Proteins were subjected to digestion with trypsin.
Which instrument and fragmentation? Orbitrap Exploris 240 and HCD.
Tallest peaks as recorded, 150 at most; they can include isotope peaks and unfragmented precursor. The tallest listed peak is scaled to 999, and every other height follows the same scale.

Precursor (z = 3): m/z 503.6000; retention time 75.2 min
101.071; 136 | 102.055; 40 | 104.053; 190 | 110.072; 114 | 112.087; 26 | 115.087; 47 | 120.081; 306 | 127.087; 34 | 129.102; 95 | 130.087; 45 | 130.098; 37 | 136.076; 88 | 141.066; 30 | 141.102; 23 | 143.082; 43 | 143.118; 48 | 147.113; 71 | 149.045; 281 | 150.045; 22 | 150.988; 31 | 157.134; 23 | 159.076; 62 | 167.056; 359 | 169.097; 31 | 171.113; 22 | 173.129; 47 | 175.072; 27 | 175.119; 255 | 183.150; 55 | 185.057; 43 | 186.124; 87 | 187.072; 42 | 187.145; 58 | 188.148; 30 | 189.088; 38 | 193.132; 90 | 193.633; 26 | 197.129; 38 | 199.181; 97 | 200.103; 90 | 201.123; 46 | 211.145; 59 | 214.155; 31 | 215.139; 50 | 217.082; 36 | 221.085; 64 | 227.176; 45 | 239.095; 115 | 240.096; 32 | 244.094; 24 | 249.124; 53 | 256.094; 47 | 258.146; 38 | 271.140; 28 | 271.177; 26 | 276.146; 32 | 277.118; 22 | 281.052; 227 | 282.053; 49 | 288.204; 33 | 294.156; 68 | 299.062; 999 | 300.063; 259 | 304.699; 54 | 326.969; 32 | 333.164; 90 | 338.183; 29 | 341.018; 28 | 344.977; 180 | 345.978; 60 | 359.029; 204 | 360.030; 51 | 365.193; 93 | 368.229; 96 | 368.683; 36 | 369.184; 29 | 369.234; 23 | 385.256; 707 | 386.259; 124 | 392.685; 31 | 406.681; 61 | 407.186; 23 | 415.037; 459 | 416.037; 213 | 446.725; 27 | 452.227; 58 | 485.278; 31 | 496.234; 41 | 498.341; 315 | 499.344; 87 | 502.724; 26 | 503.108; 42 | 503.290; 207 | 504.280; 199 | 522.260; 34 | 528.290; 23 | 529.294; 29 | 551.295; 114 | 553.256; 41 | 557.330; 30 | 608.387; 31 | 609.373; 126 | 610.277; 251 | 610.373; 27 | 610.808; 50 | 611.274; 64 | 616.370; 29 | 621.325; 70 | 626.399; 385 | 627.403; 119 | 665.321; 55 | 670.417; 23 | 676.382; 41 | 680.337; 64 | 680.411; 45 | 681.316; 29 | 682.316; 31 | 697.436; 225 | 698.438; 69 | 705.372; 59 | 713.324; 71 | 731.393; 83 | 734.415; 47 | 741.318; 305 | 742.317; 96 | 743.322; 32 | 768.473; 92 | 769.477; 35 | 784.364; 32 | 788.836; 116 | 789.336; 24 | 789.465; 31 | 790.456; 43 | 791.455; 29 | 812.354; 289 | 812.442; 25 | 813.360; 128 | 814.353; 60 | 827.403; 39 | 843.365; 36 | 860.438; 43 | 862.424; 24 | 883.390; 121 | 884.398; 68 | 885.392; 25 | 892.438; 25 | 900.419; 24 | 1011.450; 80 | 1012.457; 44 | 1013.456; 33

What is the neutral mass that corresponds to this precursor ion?
A neutral mass of 1507.778 Da follows from (m/z − 1.00728) × 3.

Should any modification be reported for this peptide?
No.

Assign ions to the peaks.
175.119 [y_1] | 288.204 [y_2] | 385.256 [y_3] | 193.132 [y_3++] | 498.341 [y_4] | 626.399 [y_5] | 697.436 [y_6] | 768.473 [y_7] | 294.156 [b_3] | 365.193 [b_4] | 496.234 [b_5] | 553.256 [b_6] | 610.277 [b_7] | 741.318 [b_8] | 812.354 [b_9] | 406.681 [b_9++] | 883.390 [b_10] | 1011.450 [b_11] | 271.177 [y_2-NH3] | 368.229 [y_3-NH3] | 609.373 [y_5-NH3] | 680.411 [y_6-NH3] | 276.146 [b_3-H2O] | 129.102 [a_2] | 713.324 [a_8] | 784.364 [a_9] | 271.140 [int(AAQ)] | 101.071 [imm. Q] | 104.053 [imm. M] | 110.072 [imm. H] | 112.087 [imm. R-NH3] | 193.633 [y_3++ 13C] | 369.234 [y_3-NH3 13C] | 386.259 [y_3 13C] | 407.186 [b_9++ 13C] | 499.344 [y_4 13C] | 610.373 [y_5-NH3 13C] | 611.274 [b_7 13C] | 627.403 [y_5 13C] | 698.438 [y_6 13C] | 742.317 [b_8 13C] | 743.322 [b_8 13C2] | 769.477 [y_7 13C] | 813.360 [b_9 13C] | 884.398 [b_10 13C] | 1012.457 [b_11 13C] | 1013.456 [b_11 13C2]

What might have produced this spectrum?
{"GVHAMGGMAAQIPIR": "99%"}

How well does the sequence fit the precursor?
Calculated m/z 503.5990 implies an error of +2.0 ppm.

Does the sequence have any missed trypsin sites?
It has none.

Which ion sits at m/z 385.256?
m/z 385.256 = y_3; the last 3 residues (PIR), charge 1+.